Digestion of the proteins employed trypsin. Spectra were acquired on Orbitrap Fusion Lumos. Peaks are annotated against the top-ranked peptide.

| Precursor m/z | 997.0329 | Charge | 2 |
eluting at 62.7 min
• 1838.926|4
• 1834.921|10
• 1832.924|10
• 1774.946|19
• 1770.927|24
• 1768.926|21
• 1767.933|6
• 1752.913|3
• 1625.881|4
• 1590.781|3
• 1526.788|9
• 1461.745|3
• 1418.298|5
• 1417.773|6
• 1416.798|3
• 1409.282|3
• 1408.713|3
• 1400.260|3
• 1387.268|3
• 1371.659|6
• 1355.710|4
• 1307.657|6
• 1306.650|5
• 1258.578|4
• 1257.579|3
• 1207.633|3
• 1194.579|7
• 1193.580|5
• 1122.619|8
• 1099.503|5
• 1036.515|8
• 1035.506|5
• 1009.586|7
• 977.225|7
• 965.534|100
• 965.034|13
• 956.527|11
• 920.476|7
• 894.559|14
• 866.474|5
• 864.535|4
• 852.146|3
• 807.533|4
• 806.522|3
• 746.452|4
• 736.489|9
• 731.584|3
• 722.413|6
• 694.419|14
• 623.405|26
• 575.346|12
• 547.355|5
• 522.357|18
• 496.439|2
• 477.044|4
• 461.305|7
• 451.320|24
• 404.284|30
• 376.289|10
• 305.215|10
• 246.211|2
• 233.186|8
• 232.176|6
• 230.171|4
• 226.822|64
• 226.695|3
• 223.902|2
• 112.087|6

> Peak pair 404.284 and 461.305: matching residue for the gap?
The step is 57.021; glycine (G) has residue mass 57.021 and matches it.

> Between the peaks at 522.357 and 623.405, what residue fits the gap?
The distance between the peaks is 101.048, which fits the residue mass of threonine (T), 101.048.

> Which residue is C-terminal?
Lysine, i.e. K.

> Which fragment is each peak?
m/z 451.320: y1
m/z 522.357: y2
m/z 623.405: y3
m/z 736.489: y4
m/z 807.533: y5
m/z 894.559: y6
m/z 1009.586: y7
m/z 404.284: b1
m/z 461.305: b2
m/z 575.346: b3
m/z 722.413: b4
m/z 1099.503: b7
m/z 1257.579: b9
m/z 920.476: b6-CH4SO
m/z 1035.506: b7-CH4SO
m/z 1193.580: b9-CH4SO
m/z 376.289: a1
m/z 547.355: a3
m/z 694.419: a4
m/z 965.034: prec-CH4SO++
m/z 305.215: intact tag
m/z 1194.579: b9-CH4SO 13C
m/z 1258.578: b9 13C

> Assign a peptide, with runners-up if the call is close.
{"[+304.2071]-VGNFM[+15.9949]DDSAITAK[+304.2071]": "very strong"}

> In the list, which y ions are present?
y1, y2, y3, y4, y5, y6 and y7.

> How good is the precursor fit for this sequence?
Theoretical m/z = 997.0314, thus error = +1.5 ppm.

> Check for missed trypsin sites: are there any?
Zero missed sites.

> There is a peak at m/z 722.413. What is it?
m/z 722.413 corresponds to b4, i.e. the first 4 residues (VGNF), charge 1+.